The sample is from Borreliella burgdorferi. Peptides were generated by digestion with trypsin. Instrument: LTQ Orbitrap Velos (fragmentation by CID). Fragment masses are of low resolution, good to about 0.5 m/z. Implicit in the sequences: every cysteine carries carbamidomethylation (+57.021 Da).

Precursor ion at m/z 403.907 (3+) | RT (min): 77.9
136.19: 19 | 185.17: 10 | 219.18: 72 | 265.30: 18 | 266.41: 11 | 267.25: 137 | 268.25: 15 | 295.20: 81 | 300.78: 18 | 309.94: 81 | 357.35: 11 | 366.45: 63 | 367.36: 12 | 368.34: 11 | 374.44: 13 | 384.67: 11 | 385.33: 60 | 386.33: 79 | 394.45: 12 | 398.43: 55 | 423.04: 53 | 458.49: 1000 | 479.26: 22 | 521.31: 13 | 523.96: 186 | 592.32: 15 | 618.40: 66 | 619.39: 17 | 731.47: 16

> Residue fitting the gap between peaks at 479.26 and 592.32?
Spacing 113.06 -> leucine or isoleucine (L/I), residue mass 113.08.

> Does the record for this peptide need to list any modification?
None.

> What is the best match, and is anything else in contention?
YMALLPFVKK, probability 99%

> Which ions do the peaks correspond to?
267.25 is a2 | 295.20 is b2 | 309.94 is y5 2+ | 366.45 is y6 2+ | 423.04 is y7 2+ | 458.49 is y8 2+ | 479.26 is b4 | 523.96 is y9 2+ | 592.32 is b5 | 618.40 is y5 | 619.39 is y5 M+1 | 731.47 is y6

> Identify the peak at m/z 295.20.
What appears at m/z 295.20 is b2, namely the first 2 residues (YM), charge 1+.